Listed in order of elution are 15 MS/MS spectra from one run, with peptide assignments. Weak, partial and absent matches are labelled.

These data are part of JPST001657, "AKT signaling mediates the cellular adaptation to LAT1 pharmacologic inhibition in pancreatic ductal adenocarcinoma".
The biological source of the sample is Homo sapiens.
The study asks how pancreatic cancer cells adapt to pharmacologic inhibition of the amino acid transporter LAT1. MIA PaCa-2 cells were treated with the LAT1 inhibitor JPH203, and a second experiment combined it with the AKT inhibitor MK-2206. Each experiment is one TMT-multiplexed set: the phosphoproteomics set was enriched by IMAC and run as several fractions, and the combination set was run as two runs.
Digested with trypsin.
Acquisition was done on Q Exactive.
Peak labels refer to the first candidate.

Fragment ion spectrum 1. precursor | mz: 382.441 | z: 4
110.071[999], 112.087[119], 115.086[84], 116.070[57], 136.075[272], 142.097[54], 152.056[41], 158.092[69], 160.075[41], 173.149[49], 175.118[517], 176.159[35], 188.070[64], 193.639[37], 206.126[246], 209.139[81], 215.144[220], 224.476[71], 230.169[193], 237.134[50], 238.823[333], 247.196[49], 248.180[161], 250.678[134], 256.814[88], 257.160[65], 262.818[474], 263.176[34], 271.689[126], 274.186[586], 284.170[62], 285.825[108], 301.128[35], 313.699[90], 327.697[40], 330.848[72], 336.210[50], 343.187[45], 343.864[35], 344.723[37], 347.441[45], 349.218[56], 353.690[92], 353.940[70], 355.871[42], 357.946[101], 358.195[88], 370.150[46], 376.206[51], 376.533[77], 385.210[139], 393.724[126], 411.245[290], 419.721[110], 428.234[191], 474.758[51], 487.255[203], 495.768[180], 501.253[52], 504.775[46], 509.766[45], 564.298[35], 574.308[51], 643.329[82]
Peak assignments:
110.071 imm H
274.186 y2
175.118 y1
262.818 b4^3+
411.245 y3
136.075 imm Y
206.126 y3^2+
230.169 cleaved tag
428.234 b5-98^2+
385.210 b4-17^2+
271.689 b2^2+
393.724 b4^2+
112.087 imm R-17
357.946 precursor-98^4+
358.195 precursor-98^4+ iso1
643.329 y5-98
209.139 internal HV-28
224.476 b3^3+
158.092 y1-17
257.160 y2-17
574.308 y4
336.210 b3^2+
237.134 internal HV
509.766 b6-98^2+
327.697 b3-17^2+
193.639 b1^2+
301.128 internal YH
263.176 b2-17^2+
Suggested sequence: [TMT6plex]-RREDS[Phospho]YHVR
ID confidence: near certain

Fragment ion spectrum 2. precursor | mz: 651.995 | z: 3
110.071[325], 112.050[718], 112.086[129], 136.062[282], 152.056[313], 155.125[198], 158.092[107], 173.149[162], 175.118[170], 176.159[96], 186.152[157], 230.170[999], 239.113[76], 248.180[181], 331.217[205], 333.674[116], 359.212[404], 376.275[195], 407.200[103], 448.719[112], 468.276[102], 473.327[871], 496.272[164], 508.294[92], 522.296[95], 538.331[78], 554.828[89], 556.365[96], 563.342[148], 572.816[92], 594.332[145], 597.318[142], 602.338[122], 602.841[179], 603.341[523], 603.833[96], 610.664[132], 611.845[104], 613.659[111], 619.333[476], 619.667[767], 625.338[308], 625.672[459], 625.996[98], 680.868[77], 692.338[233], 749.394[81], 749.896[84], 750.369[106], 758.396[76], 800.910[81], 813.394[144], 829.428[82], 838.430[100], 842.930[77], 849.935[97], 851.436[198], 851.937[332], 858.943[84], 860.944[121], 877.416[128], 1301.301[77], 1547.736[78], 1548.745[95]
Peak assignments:
230.170 cleaved tag
473.327 y2
619.667 precursor-98^3+ iso1
619.333 precursor-98^3+
359.212 b1
110.071 imm H
692.338 b10-98^2+
331.217 a1
376.275 y1
496.272 b2
813.394 b5
597.318 b3
112.086 imm R-17
333.674 b4-18^2+
448.719 b6-18^2+
407.200 b5^2+
468.276 a2
556.365 y3-98
749.896 y11-98^2+ iso1
749.394 y11-98^2+
680.868 y10-98^2+
Suggested sequence: [TMT6plex]-EHTSETTERT[Phospho]PK[TMT6plex]
ID confidence: likely
Other candidates: [TMT6plex]-EHTSET[Phospho]TERTPK[TMT6plex] - long shot

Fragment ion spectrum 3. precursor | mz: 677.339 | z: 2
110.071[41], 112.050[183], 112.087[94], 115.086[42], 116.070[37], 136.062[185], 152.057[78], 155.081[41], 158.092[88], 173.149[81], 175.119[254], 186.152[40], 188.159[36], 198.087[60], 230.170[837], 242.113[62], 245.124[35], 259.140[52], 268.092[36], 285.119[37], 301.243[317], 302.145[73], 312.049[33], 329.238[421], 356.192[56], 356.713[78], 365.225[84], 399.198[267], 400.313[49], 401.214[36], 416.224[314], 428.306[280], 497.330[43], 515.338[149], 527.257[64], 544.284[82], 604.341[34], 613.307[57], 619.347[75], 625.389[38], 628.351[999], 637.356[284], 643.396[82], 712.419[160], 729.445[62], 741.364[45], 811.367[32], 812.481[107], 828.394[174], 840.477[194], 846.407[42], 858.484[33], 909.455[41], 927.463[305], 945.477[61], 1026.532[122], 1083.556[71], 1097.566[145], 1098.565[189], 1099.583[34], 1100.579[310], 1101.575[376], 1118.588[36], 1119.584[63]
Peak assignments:
628.351 precursor-98^2+
230.170 cleaved tag
329.238 b1
301.243 a1
416.224 y4
927.463 y9-98
428.306 b2
399.198 y4-17
175.119 y1
840.477 b6-98
828.394 y8-98
712.419 b5-98
515.338 b3
112.087 imm R-17
158.092 y1-17
643.396 b4
544.284 y5
302.145 y3-17
527.257 y5-17
242.113 internal PGS
613.307 y6-98
400.313 a2
741.364 y7-98
497.330 b3-18
155.081 internal PG
625.389 b4-18
245.124 y2-17
Suggested sequence: [TMT6plex]-VVSQS[Phospho]QPGSR
ID confidence: near certain

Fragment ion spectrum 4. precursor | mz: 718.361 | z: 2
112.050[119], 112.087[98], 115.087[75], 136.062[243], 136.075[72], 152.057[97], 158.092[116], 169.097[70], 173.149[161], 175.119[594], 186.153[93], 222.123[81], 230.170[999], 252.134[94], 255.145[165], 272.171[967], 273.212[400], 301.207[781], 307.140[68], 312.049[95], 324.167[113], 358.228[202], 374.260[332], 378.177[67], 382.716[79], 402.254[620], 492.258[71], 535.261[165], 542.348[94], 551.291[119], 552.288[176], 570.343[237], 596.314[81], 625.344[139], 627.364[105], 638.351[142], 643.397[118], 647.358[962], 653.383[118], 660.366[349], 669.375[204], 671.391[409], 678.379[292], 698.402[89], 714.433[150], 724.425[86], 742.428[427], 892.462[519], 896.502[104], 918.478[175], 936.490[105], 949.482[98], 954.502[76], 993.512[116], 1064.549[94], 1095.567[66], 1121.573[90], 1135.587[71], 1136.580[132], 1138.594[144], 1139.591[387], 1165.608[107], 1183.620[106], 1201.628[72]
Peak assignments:
230.170 cleaved tag
272.171 y2
301.207 b1
402.254 b2
175.119 y1
742.428 b6
671.391 b5
273.212 a1
374.260 a2
570.343 b4
669.375 precursor-98^2+
255.145 y2-17
714.433 a6
643.397 a5
653.383 b5-18
158.092 y1-17
936.490 y10-98
896.502 b8
112.087 imm R-17
542.348 a4
724.425 b6-18
596.314 y6-98
169.097 internal PA
Suggested sequence: [TMT6plex]-ATPATAPGTS[Phospho]PR
ID confidence: very likely

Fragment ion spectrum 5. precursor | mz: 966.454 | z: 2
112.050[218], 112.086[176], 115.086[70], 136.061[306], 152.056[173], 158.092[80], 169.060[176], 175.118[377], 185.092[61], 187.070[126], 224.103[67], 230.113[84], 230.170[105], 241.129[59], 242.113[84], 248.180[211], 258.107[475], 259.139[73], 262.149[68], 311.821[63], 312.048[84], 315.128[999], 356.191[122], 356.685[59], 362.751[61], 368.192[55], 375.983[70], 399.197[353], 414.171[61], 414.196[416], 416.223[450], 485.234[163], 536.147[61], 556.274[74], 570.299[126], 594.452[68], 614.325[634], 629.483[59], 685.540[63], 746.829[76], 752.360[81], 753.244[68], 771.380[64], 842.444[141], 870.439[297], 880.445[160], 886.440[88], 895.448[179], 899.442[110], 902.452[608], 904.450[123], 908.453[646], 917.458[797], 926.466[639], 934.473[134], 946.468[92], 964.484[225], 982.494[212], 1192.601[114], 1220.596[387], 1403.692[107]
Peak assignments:
315.128 b4
917.458 precursor-98^2+
614.325 y6
258.107 b3
416.223 y4
414.196 b5
1220.596 b14-98
175.118 y1
399.197 y4-17
870.439 b10
964.484 y10-98
112.086 imm R-17
169.060 b2-18
485.234 b6
842.444 a10
187.070 b2
242.113 internal PGS
230.113 a3
158.092 y1-17
556.274 b7
262.149 y2
224.103 internal PGS-18
185.092 internal PS
Suggested sequence: [Acetyl]-SGAGVAAGTRPPSS[Phospho]PTPGSR
ID confidence: very likely

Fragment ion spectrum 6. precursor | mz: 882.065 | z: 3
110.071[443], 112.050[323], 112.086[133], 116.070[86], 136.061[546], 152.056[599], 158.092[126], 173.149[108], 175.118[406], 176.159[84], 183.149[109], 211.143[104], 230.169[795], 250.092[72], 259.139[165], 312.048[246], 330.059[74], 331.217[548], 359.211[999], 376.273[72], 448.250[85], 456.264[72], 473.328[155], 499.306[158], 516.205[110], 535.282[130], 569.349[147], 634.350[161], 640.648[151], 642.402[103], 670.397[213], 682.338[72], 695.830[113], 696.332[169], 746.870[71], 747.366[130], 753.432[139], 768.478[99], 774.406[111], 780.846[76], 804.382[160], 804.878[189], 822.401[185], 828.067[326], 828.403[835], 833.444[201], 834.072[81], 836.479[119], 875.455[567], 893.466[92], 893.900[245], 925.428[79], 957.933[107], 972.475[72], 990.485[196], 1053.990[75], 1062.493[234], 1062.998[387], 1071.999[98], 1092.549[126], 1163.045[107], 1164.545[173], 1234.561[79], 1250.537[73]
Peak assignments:
359.211 b1
230.169 cleaved tag
875.455 y9-98
331.217 a1
110.071 imm H
175.118 y1
670.397 b4
990.485 y10-98
696.332 y13-98^2+ iso1
259.139 y2-17
634.350 y6
569.349 b3
753.432 b5-64
112.086 imm R-17
535.282 y5
1092.549 b8-64
158.092 y1-17
695.830 y13-98^2+
774.406 y8-98
516.205 internal DRED
642.402 a4
448.250 y4
1234.561 y12-98
456.264 b2
Suggested sequence: [TMT6plex]-EPLTM[Oxidation]HSDREDDTAS[Phospho]VSTATR
ID confidence: very likely
Other candidates: [TMT6plex]-EPLTM[Oxidation]HSDREDDT[Phospho]ASVSTATR - long shot

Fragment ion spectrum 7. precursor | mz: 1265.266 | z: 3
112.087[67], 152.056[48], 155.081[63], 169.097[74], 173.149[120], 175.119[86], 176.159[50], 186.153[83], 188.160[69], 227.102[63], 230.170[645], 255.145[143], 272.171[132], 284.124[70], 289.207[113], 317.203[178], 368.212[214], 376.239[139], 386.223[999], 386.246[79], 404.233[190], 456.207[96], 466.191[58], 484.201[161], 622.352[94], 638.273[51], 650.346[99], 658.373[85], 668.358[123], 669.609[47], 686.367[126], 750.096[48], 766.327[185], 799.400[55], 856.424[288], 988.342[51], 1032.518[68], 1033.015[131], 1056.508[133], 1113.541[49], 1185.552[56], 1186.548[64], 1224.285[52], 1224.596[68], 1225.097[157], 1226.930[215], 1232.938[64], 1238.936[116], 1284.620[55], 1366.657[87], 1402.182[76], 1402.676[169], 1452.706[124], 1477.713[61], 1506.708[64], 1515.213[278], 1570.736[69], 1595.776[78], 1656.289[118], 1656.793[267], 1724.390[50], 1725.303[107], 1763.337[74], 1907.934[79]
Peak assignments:
386.223 b2-98
230.170 cleaved tag
856.424 y9
766.327 b5
317.203 b1
484.201 b2
1225.097 y25^2+ iso1
255.145 y2-17
1056.508 y11
272.171 y2
1452.706 y15
668.358 b5-98
289.207 a1
456.207 a2
175.119 y1
284.124 internal GPE
1224.596 y25^2+
112.087 imm R-17
1186.548 y12 iso1
1506.708 y16-17
466.191 b2-18
1185.552 y12
1284.620 y13
799.400 y8
638.273 b4
Suggested sequence: [TMT6plex]-SS[Phospho]PGQPEAGPEGAQERPSQAAPAVEAEGPGSSQAPR
ID confidence: very likely

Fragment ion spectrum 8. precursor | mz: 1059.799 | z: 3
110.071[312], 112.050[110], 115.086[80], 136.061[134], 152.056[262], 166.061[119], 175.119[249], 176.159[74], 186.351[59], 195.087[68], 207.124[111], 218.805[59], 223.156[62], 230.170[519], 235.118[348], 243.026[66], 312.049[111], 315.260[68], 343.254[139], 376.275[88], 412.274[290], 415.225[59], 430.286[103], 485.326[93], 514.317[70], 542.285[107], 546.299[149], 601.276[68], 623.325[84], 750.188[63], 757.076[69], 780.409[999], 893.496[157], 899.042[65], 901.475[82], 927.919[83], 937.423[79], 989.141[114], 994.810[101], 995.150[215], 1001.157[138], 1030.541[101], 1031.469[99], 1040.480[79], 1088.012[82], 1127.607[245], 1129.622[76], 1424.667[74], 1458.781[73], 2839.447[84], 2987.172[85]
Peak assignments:
780.409 y7
230.170 cleaved tag
235.118 internal PH
110.071 imm H
412.274 b2-18
175.119 y1
1127.607 y10
893.496 y8
546.299 y5
343.254 b1
207.124 internal PH-28
542.285 b8-98^2+
430.286 b2
195.087 internal HG
315.260 a1
Suggested sequence: [TMT6plex]-LSPERSS[Phospho]DSES[Phospho]NENEPHLPHGVSQR
ID confidence: long shot
Other candidates: [TMT6plex]-LSPERSS[Phospho]DS[Phospho]ESNENEPHLPHGVSQR - long shot; [TMT6plex]-LSPERS[Phospho]SDS[Phospho]ESNENEPHLPHGVSQR - long shot; [TMT6plex]-LSPERS[Phospho]SDSES[Phospho]NENEPHLPHGVSQR - long shot

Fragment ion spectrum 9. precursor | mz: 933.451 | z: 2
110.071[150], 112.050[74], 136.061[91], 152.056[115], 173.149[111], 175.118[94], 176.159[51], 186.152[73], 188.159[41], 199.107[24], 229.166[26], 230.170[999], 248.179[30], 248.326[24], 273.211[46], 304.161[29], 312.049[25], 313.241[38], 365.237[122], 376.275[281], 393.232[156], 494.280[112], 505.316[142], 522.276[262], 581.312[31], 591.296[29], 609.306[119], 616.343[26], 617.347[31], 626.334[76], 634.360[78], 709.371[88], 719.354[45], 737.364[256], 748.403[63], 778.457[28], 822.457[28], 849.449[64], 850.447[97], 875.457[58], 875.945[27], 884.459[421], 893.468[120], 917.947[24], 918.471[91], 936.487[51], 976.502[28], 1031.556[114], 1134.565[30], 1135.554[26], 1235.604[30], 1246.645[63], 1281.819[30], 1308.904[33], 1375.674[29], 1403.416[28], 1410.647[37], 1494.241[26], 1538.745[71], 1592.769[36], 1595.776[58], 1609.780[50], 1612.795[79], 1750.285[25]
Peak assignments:
230.170 cleaved tag
884.459 precursor-98^2+
376.275 y1
522.276 b2
737.364 b4
393.232 b1
505.316 y2
365.237 a1
609.306 b3
1031.556 y7-98
494.280 a2
850.447 b5
918.471 y6-98
709.371 a4
634.360 y3
849.449 y5
1246.645 y9-98
748.403 y4
719.354 b4-18
581.312 a3
1134.565 b8-98
1375.674 y10-98
591.296 b3-18
822.457 a5
616.343 y3-18
Suggested sequence: [TMT6plex]-YESQLS[Phospho]TNEEK[TMT6plex]
ID confidence: near certain

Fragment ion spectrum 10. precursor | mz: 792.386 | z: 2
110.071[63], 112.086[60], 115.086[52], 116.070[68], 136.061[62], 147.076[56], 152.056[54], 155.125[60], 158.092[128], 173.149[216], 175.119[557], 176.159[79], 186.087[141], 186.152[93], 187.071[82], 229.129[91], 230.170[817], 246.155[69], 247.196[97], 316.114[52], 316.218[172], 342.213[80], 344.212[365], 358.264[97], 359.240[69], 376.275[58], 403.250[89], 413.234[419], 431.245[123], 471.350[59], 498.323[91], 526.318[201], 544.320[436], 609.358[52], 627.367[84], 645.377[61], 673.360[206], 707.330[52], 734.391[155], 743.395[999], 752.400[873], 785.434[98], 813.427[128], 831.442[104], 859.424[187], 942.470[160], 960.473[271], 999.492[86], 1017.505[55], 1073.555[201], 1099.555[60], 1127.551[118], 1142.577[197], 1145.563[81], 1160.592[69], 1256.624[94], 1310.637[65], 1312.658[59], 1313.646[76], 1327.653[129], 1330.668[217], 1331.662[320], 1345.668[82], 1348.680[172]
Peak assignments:
743.395 precursor-98^2+
230.170 cleaved tag
175.119 y1
544.320 y5
413.234 b2-98
344.212 b1
960.473 y9
673.360 y6
526.318 b3-98
1073.555 y10
1142.577 y11-98
859.424 y8
316.218 a1
942.470 b7-98
186.087 internal GQ
813.427 b6-98
158.092 y1-17
1127.551 b9-98
229.129 y2-17
999.492 b8-98
627.367 b4-98
187.071 internal GE
342.213 y3-17
246.155 y2
359.240 y3
112.086 imm R-17
707.330 b4-18
316.114 internal GEE
Suggested sequence: [TMT6plex]-NS[Phospho]LTGEEGQLAR
ID confidence: near certain

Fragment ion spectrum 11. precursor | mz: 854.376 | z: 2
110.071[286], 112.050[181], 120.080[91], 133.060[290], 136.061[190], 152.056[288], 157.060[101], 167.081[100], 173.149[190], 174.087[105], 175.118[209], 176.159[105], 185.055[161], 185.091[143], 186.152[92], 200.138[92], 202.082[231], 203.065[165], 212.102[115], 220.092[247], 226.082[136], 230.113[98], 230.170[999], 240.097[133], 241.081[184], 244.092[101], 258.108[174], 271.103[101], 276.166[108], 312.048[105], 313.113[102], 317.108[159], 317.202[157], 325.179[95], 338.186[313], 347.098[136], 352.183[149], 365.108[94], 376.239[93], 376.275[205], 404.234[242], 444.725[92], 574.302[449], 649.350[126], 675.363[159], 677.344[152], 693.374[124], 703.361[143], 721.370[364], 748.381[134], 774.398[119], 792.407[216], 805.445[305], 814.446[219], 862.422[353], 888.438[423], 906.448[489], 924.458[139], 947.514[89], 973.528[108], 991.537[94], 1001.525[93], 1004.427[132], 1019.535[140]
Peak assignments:
230.170 cleaved tag
906.448 b7-98
574.302 b4-98
721.370 b5-98
133.060 y1
220.092 y2
404.234 b2
202.082 y2-18
792.407 b6-98
203.065 y2-17
317.108 y3-17
317.202 b1
1019.535 b8-98
1004.427 b7
376.239 a2
120.080 imm F
Suggested sequence: [TMT6plex]-SSTS[Phospho]FANIQENSN
ID confidence: likely
Other candidates: [TMT6plex]-SST[Phospho]SFANIQENSN - long shot

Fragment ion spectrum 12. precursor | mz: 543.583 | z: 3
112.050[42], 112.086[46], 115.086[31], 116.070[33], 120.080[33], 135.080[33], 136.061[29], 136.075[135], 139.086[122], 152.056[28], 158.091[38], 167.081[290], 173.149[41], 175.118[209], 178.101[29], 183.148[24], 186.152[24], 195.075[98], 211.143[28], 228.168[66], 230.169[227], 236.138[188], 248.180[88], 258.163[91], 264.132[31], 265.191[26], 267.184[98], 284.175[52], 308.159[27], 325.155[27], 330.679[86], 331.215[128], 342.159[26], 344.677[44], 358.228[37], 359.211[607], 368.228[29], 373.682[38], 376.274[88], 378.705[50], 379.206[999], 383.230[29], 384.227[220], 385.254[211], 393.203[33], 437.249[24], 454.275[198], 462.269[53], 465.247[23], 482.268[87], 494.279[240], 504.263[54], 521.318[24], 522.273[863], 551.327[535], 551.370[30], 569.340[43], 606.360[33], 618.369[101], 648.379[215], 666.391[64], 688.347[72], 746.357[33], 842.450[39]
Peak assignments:
522.273 b2
359.211 b1
551.327 y5-98
494.279 a2
230.169 cleaved tag
648.379 y6-98
385.254 y3
175.118 y1
454.275 y4-98
136.075 imm Y
331.215 a1
688.347 b4-98
504.263 b2-18
112.086 imm R-17
158.091 y1-17
373.682 y6^2+
746.357 y6
368.228 y3-17
211.143 internal PL
325.155 y5^2+
183.148 internal PL-28
Suggested sequence: [TMT6plex]-EYPS[Phospho]PPPS[Phospho]PLR
ID confidence: near certain

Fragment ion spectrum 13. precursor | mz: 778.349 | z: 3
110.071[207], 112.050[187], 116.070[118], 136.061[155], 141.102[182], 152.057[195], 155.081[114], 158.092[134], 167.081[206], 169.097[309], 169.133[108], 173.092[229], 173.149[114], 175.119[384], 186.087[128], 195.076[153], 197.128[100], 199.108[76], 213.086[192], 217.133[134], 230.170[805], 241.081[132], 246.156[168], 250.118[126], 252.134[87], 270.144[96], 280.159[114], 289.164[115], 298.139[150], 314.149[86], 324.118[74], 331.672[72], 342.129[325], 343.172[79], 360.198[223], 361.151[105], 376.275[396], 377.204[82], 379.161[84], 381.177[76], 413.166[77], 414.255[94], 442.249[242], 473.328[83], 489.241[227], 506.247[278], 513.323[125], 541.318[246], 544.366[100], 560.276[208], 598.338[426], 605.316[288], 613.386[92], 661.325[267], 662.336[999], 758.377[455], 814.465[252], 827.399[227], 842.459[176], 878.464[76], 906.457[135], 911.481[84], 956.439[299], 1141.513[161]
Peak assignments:
662.336 b4
230.170 cleaved tag
758.377 y7
598.338 b4-64
175.119 y1
956.439 y9-98
605.316 b3
506.247 b2
661.325 y6
541.318 b3-64
442.249 b2-64
827.399 y8-98
489.241 y4
360.198 y3
560.276 y5
842.459 b6-64
246.156 y2
1141.513 y11-98
906.457 b6
158.092 y1-17
270.144 internal PTA
252.134 internal PTA-18
377.204 b1
343.172 y3-17
878.464 a6
Suggested sequence: [TMT6plex]-M[Oxidation]EVGPFSTGQES[Phospho]PTAENAR
ID confidence: near certain

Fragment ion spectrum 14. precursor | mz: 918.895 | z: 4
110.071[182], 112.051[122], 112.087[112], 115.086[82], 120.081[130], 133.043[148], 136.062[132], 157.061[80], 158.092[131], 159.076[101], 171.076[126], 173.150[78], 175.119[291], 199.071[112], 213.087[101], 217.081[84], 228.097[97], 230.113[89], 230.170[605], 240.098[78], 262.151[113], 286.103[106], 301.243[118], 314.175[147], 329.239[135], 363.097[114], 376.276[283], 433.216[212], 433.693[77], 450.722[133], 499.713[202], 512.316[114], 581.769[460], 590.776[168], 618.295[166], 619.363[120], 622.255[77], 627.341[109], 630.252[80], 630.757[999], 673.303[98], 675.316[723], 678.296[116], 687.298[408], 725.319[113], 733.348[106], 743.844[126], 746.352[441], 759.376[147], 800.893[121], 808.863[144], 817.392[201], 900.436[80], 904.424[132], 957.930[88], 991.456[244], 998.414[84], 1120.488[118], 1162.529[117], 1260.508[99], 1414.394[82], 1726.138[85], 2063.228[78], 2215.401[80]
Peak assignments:
630.757 b9^2+
675.316 y7
230.170 cleaved tag
581.769 b9-98^2+
746.352 y8
687.298 b10^2+
175.119 y1
991.456 y11
433.216 y4
499.713 b7^2+
817.392 y9
618.295 y6
133.043 imm C(cam)
314.175 b4-98^2+
759.376 b12-98^2+
450.722 b7-98^2+
904.424 y10
158.092 y1-17
120.081 imm F
743.844 b11^2+
1120.488 y12
1162.529 b9-98
678.296 b10-18^2+
512.316 b3-98
363.097 internal C[Carbamidomethyl]SD
262.151 y2
725.319 b4
112.087 imm R-17
199.071 internal DT-18
627.341 b4-98
159.076 internal AS
1260.508 b9
230.113 internal TQ
217.081 internal DT
998.414 b7
900.436 b7-98
Suggested sequence: [TMT6plex]-RGS[Phospho]DASDFDLLETQSAC[Carbamidomethyl]SDTSESSAAGGQGNSR
ID confidence: near certain

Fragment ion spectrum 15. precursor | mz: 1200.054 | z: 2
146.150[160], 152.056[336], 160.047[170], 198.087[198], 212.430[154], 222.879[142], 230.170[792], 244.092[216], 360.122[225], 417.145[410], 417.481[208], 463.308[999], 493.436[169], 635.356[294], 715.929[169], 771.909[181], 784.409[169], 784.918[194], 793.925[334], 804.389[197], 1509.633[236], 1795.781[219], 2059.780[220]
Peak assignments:
463.308 y2
230.170 cleaved tag
417.145 b4
635.356 y4
360.122 b3
244.092 internal EGG
Suggested sequence: [Acetyl]-MEGGLADGEPDRTS[Phospho]LLGDSK[TMT6plex]
ID confidence: long shot
Other candidates: [Acetyl]-MEGGLADGEPDRT[Phospho]SLLGDSK[TMT6plex] - long shot